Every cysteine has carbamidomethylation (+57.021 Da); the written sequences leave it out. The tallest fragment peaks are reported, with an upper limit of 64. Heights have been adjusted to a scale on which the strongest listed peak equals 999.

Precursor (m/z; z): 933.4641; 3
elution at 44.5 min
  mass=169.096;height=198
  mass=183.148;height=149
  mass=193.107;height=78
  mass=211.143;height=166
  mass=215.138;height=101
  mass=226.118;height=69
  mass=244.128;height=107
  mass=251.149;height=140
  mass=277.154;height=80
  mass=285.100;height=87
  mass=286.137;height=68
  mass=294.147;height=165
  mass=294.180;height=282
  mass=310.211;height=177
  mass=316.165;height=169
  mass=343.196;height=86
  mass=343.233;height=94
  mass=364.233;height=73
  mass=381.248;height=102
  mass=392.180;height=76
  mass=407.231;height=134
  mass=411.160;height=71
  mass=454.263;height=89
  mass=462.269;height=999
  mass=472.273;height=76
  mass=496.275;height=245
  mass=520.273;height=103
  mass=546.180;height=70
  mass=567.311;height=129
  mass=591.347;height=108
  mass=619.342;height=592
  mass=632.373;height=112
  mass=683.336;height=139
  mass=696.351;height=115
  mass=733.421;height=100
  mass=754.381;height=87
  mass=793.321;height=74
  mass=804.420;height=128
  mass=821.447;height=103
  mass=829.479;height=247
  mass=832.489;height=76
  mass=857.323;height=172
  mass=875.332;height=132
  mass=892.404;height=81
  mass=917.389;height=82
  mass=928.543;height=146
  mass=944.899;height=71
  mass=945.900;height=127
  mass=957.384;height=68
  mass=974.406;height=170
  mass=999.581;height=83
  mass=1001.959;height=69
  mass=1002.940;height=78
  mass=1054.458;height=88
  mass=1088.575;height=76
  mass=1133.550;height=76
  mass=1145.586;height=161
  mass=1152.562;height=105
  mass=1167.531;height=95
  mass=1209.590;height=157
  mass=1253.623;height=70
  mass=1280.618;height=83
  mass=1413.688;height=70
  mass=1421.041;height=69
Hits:
#1 KDYLVPIVADAEAGFGGNLNAFELM(+15.99)K (99%)
Modified residues: oxidation on M25 | Theoretical neutral mass: 2797.3997 Da | Precursor error: -10.4 ppm | Explained intensity: 42% | Species: Flavobacterium johnsoniae | Observed mass: 2797.370 Da | Order taken from the database: K1-D2, Y3-L4, P6-I7, D10-A13, G14-F15, G17-N20, F22-E23, M25-K26
Fragment matches:
  mass=169.096;height=198 ?
  mass=183.148;height=149 ?
  mass=193.107;height=78 ?
  mass=211.143;height=166 ?
  mass=215.138;height=101 ?
  mass=226.118;height=69 b2-H2O
  mass=244.128;height=107 b2
  mass=251.149;height=140 ?
  mass=277.154;height=80 ?
  mass=285.100;height=87 ?
  mass=286.137;height=68 int VAD
  mass=294.147;height=165 y2
  mass=294.180;height=282 ?
  mass=310.211;height=177 int LVP
  mass=316.165;height=169 ?
  mass=343.196;height=86 ?
  mass=343.233;height=94 y3-CH4SO
  mass=364.233;height=73 ?
  mass=381.248;height=102 int PIVA
  mass=392.180;height=76 int DYL
  mass=407.231;height=134 y3
  mass=411.160;height=71 ?
  mass=454.263;height=89 ?
  mass=462.269;height=999 ?
  mass=472.273;height=76 y4-CH4SO
  mass=496.275;height=245 int PIVAD
  mass=520.273;height=103 b4
  mass=546.180;height=70 ?
  mass=567.311;height=129 int PIVADA
  mass=591.347;height=108 a5
  mass=619.342;height=592 b5
  mass=632.373;height=112 ?
  mass=683.336;height=139 y5
  mass=696.351;height=115 ?
  mass=733.421;height=100 ?
  mass=754.381;height=87 y6
  mass=793.321;height=74 ?
  mass=804.420;height=128 y7-CH4SO
  mass=821.447;height=103 ?
  mass=829.479;height=247 b7
  mass=832.489;height=76 ?
  mass=857.323;height=172 ?
  mass=875.332;height=132 ?
  mass=892.404;height=81 ?
  mass=917.389;height=82 ?
  mass=928.543;height=146 b8
  mass=944.899;height=71 ?
  mass=945.900;height=127 ?
  mass=957.384;height=68 ?
  mass=974.406;height=170 ?
  mass=999.581;height=83 b9
  mass=1001.959;height=69 ?
  mass=1002.940;height=78 ?
  mass=1054.458;height=88 ?
  mass=1088.575;height=76 y10-CH4SO
  mass=1133.550;height=76 ?
  mass=1145.586;height=161 y11-CH4SO
  mass=1152.562;height=105 y10
  mass=1167.531;height=95 ?
  mass=1209.590;height=157 y11
  mass=1253.623;height=70 ?
  mass=1280.618;height=83 ?
  mass=1413.688;height=70 y13
  mass=1421.041;height=69 ?

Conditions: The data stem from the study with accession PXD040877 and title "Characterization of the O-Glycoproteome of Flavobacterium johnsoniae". The sample material stems from Flavobacterium johnsoniae UW101. The proteins were cleaved with trypsin. Recorded on Orbitrap Fusion Lumos.